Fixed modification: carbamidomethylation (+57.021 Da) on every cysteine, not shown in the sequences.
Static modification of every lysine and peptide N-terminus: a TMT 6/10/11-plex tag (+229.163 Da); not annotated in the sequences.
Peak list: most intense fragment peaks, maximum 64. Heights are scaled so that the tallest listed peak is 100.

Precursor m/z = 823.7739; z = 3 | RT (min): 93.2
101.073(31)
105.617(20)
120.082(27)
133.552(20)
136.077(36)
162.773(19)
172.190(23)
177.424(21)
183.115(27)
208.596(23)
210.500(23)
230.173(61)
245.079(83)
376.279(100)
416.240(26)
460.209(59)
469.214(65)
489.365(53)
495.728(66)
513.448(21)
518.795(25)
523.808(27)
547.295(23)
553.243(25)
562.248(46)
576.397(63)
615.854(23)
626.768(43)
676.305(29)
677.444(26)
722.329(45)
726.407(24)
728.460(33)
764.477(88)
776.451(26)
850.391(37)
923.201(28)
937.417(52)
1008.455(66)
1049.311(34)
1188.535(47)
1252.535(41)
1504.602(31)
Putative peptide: M[+15.9949]ESEQSADEVLAAVSTSLK
Confidence: almost certain, 99%
Alternatives: -
Modified residues: oxidation on M1 | Formula: C98[13C]8H179N23[15N]2O39S | Error: +11.2 ppm | Intensity explained: 42% | Backbone bonds with an ion: 10 of 18 | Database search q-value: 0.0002 | Protein: Ectonucleoside triphosphate diphosphohydrolase 1 (Entpd1, P55772) | Location: 139-157 | Neutral mass: 2468.300 Da
Peak labels:
mz,ion
101.073,Q immonium
230.173,tag ion
376.279,y1
489.365,y2
576.397,y3
677.444,y4
722.329,b4
764.477,y5
850.391,b5
937.417,b6
1008.455,b7
1188.535,b9-CH4SO
1252.535,b9

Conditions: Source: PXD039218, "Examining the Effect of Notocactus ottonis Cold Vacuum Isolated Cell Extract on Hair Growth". Recorded for this sample: organism: Mus musculus; material: skin; treatment: vehicle (propylene glycol, ethanol, water); time: 1 week; fraction: 4. Cleaved with trypsin. Recorded with HCD fragmentation (instrument: Q Exactive).